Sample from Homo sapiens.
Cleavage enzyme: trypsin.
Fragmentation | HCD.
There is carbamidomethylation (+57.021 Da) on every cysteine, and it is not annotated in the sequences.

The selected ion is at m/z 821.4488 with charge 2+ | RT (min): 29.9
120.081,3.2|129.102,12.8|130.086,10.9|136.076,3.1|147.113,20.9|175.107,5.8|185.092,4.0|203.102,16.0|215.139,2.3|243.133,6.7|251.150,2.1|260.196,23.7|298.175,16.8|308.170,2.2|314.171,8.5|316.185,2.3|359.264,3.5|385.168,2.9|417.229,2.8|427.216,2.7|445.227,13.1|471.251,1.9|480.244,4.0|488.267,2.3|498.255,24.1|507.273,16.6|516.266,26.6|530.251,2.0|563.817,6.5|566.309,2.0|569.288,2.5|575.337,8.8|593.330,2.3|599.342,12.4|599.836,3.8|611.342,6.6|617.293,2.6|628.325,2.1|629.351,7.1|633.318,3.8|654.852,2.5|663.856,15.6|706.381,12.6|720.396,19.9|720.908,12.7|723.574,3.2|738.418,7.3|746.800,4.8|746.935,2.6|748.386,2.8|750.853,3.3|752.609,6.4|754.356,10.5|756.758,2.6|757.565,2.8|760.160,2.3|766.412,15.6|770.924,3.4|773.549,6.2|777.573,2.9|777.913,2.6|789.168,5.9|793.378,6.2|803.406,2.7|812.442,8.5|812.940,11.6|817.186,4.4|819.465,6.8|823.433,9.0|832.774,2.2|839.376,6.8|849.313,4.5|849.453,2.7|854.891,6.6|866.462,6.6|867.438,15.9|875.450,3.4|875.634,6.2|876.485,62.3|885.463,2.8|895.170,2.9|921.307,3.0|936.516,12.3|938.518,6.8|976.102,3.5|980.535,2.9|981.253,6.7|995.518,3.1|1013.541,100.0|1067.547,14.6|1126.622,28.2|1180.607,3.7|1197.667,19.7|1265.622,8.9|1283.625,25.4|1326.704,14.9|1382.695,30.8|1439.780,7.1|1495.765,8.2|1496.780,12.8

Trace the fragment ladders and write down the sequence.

Precursor: m/z 821.4488; charge: 2+; neutral mass: 1640.883 Da.

We read the y series from the C-terminus, starting from water plus a proton (19.018):
y1 147.113: +128.095 = K
y2 260.196: +113.083 = L/I
y3 359.264: +99.068 = V
y5 575.337: +216.073 = a gap, perhaps D + T, or E + S
y6 706.381: +131.044 = M
y7 819.465: +113.084 = L/I
y8 876.485: +57.020 = G
y9 1013.541: +137.056 = H
y10 1126.622: +113.081 = L/I
y11 1197.667: +71.045 = A
y12 1326.704: +129.037 = E
y13 1439.780: +113.076 = L/I
From the last y ion to the intact peptide (MH+): 202.11 = a gap consistent with T + T

b series, N-terminal residue first, counted from a proton (1.007):
b2 203.102: +202.095 = a gap, perhaps A + M, or T + T
b3 316.185: +113.083 = L/I
b4 445.227: +129.042 = E
b5 516.266: +71.039 = A
b6 629.351: +113.085 = L/I
b7 766.412: +137.061 = H
b8 823.433: +57.021 = G
b9 936.516: +113.083 = L/I
b10 1067.547: +131.031 = M
b12 1283.625: +216.078 = a gap, perhaps D + T, or E + S
b13 1382.695: +99.070 = V
b14 1495.765: +113.070 = L/I
Last b ion to MH+ minus water: 128.11 = K

Partial sequence: <gap 202.095>LEALHGLM<gap 216.078>VLK. Each L may be isoleucine.

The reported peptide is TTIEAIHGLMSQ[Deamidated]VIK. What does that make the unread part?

TT accounts for the 202.095 gap (calc. 202.095).
SQ[Deamidated] accounts for the 216.078 gap (calc. 216.075).
Whole peptide: calculated 1640.881 Da, measured 1640.883.

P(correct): 0.99
Marked peaks: 147.113 y(1) | 260.196 y(2) | 359.264 y(3) | 575.337 y(5) | 706.381 y(6) | 819.465 y(7) | 876.485 y(8) | 1013.541 y(9) | 507.273 y(9)²⁺ | 1126.622 y(10) | 563.817 y(10)²⁺ | 1197.667 y(11) | 599.342 y(11)²⁺ | 1326.704 y(12) | 663.856 y(12)²⁺ | 1439.780 y(13) | 720.396 y(13)²⁺ | 770.924 y(14)²⁺ | 203.102 b(2) | 316.185 b(3) | 445.227 b(4) | 516.266 b(5) | 629.351 b(6) | 766.412 b(7) | 823.433 b(8) | 936.516 b(9) | 1067.547 b(10) | 1283.625 b(12) | 1382.695 b(13) | 1495.765 b(14) | 748.386 b(14)²⁺ | 129.102 y(1)-H2O | 130.086 y(1)-NH3 | 995.518 y(9)-H2O | 654.852 y(12)-H2O²⁺ | 185.092 b(2)-H2O | 298.175 b(3)-H2O | 427.216 b(4)-H2O | 498.255 b(5)-H2O | 611.342 b(6)-H2O | 1265.622 b(12)-H2O | 633.318 b(12)-H2O²⁺ | 175.107 a(2) | 488.267 a(5) | 812.442 prec-H2O²⁺ | 812.940 prec-NH3²⁺ | 215.139 internal TI | 243.133 internal IE | 251.150 internal IH | 308.170 internal IHG | 314.171 internal IEA | 1496.780 b(14)+i